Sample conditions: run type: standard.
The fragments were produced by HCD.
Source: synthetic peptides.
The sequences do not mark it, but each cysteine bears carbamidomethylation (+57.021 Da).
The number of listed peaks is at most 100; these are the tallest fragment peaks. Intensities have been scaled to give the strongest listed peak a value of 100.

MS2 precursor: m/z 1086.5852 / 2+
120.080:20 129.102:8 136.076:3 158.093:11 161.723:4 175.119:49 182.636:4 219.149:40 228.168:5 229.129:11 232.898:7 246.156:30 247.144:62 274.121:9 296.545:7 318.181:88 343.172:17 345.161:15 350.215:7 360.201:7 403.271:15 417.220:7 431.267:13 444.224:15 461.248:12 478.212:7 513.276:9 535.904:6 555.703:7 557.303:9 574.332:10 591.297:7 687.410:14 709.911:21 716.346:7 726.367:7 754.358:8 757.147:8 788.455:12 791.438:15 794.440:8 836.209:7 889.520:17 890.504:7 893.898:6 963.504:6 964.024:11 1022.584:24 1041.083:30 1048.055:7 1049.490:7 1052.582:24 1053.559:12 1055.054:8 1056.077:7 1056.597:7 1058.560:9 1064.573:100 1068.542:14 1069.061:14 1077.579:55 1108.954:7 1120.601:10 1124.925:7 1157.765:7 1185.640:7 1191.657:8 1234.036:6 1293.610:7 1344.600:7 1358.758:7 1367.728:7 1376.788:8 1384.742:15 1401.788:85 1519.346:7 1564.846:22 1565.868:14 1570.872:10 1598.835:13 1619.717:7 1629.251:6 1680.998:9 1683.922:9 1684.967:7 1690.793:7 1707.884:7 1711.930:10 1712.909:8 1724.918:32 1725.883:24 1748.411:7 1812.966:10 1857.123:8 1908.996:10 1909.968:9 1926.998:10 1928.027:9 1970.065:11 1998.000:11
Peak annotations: [(175.12, "y1 +R"), (246.16, "y2 +A"), (360.20, "y3 +N"), (461.25, "y4 +T"), (574.33, "y5 +L"), (687.41, "y6 +I"), (788.46, "y7 +T"), (889.52, "y8 +T"), (1052.58, "y9 +Y"), (709.91, "y12(2+) +PLR"), (791.44, "y13(2+) +Y"), (963.50, "y16(2+) +AIC"), (247.14, "b2 +FV"), (318.18, "b3 +A"), (431.27, "b4 +I"), (591.30, "b5 +C"), (754.36, "b6 +Y"), (1120.60, "b9 +PLR"), (1598.84, "b13"), (1711.93, "b14 +L"), (1812.97, "b15 +T"), (1927.00, "b16 +N"), (964.02, "b16(2+)"), (158.09, "y1-17"), (343.17, "y3-17"), (444.22, "y4-17"), (557.30, "y5-17"), (1191.66, "y10-17"), (1401.79, "y12-17"), (1564.85, "y13-17"), (229.13, "b2-18"), (1909.00, "b16-18"), (1909.97, "b16-17"), (219.15, "a2"), (403.27, "a4"), (726.37, "a6"), (1683.92, "a14"), (1077.58, "precursor-18(2+)"), (274.12, "internal IC"), (345.16, "internal AIC"), (120.08, "immonium F"), (136.08, "immonium Y")]
Peptide call: FVAICYPLRYTTILTNAR (secure)
Mods: only the fixed ones | Formula: C100H158N26O26S | Mass error: -0.1 ppm | Matched intensity: 57% | Backbone bonds with an ion: 14 of 17